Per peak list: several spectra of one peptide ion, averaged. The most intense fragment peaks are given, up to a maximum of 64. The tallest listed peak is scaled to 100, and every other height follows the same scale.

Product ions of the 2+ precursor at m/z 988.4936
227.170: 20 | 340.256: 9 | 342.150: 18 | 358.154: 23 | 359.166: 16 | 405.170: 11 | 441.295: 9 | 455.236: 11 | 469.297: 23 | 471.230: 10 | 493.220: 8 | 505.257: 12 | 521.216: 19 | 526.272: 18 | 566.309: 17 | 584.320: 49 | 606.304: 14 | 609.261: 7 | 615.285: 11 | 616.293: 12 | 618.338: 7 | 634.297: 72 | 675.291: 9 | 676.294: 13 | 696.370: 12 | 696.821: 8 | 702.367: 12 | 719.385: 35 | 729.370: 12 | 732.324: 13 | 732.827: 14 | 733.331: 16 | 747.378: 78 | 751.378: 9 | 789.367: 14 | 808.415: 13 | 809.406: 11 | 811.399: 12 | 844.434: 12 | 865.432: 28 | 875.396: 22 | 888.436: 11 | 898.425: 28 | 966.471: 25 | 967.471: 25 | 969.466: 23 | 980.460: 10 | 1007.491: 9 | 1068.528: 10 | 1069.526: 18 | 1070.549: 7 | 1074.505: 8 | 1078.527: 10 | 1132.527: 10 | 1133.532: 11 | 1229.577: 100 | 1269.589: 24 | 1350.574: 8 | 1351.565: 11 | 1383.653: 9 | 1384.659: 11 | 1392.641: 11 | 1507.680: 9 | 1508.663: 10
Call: LLIEDYPYASDGLAIWH, secure
Formula: C94H134N20O27
Calculated monoisotopic mass: 1974.9727 Da
Stretches of unproven order: G12-L13, W16-H17
Labelled peaks:
227.170: 20 [b2] | 340.256: 9 [b3] | 342.150: 18 [y2] | 358.154: 23 [int. IED] | 359.166: 16 [unknown] | 405.170: 11 [unknown] | 441.295: 9 [a4] | 455.236: 11 [y3] | 469.297: 23 [b4] | 471.230: 10 [int. LIED] | 493.220: 8 [unknown] | 505.257: 12 [unknown] | 521.216: 19 [int. IEDY] | 526.272: 18 [y4] | 566.309: 17 [b5-18] | 584.320: 49 [b5] | 606.304: 14 [unknown] | 609.261: 7 [unknown] | 615.285: 11 [y11(2+)] | 616.293: 12 [unknown] | 618.338: 7 [unknown] | 634.297: 72 [unknown] | 675.291: 9 [unknown] | 676.294: 13 [unknown] | 696.370: 12 [y6] | 696.821: 8 [y12(2+)] | 702.367: 12 [unknown] | 719.385: 35 [a6] | 729.370: 12 [b6-18] | 732.324: 13 [unknown] | 732.827: 14 [unknown] | 733.331: 16 [unknown] | 747.378: 78 [b6] | 751.378: 9 [unknown] | 789.367: 14 [unknown] | 808.415: 13 [unknown] | 809.406: 11 [unknown] | 811.399: 12 [y7] | 844.434: 12 [b7] | 865.432: 28 [unknown] | 875.396: 22 [y15(2+)] | 888.436: 11 [unknown] | 898.425: 28 [y8] | 966.471: 25 [unknown] | 967.471: 25 [unknown] | 969.466: 23 [y9] | 980.460: 10 [unknown] | 1007.491: 9 [b8] | 1068.528: 10 [unknown] | 1069.526: 18 [unknown] | 1070.549: 7 [unknown] | 1074.505: 8 [unknown] | 1078.527: 10 [b9] | 1132.527: 10 [y10] | 1133.532: 11 [y10 iso1] | 1229.577: 100 [y11] | 1269.589: 24 [unknown] | 1350.574: 8 [unknown] | 1351.565: 11 [unknown] | 1383.653: 9 [unknown] | 1384.659: 11 [unknown] | 1392.641: 11 [y12] | 1507.680: 9 [y13] | 1508.663: 10 [y13 iso1]

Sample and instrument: Sample origin: Zea mays. Precursor fragmentation: CID.